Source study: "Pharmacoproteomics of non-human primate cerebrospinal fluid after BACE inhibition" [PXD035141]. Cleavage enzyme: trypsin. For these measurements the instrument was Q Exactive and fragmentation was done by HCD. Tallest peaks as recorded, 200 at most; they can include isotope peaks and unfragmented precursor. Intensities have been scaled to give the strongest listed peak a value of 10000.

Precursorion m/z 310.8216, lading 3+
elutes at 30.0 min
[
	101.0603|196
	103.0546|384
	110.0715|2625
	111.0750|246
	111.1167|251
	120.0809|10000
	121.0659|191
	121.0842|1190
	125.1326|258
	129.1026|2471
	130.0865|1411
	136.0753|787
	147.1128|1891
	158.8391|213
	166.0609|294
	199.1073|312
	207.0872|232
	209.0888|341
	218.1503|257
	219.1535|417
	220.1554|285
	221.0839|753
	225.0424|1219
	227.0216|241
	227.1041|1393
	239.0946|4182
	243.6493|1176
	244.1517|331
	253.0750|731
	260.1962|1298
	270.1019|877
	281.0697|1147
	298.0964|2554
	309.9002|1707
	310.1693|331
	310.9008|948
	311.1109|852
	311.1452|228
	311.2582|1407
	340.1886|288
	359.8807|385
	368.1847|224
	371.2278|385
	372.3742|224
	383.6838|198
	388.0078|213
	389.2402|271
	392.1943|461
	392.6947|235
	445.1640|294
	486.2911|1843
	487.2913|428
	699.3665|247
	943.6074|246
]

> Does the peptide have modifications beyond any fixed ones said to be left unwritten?
Yes, the peptide bears carbamidomethylation on C2.

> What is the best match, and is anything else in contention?
FC[Carbamidomethyl]HPELK 0.99

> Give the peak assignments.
[(110.07, "imm. H"), (111.08, "imm. H isotope"), (120.08, "imm. F"), (121.08, "imm. F isotope"), (129.10, "y1-H2O"), (130.09, "y1-NH3"), (147.11, "y1"), (199.11, "int(PE-CO)"), (227.10, "int(PE)"), (243.65, "y4 2+"), (244.15, "y4 2+ isotope"), (260.20, "y2"), (270.10, "int(C[Carbamidomethyl]H-CO)"), (298.10, "int(C[Carbamidomethyl]H)"), (340.19, "int(PEL)"), (371.23, "y3-H2O"), (383.68, "y6-NH3 2+"), (389.24, "y3"), (392.19, "y6 2+"), (392.69, "y6 2+ isotope"), (445.16, "b3"), (486.29, "y4"), (487.29, "y4 isotope")]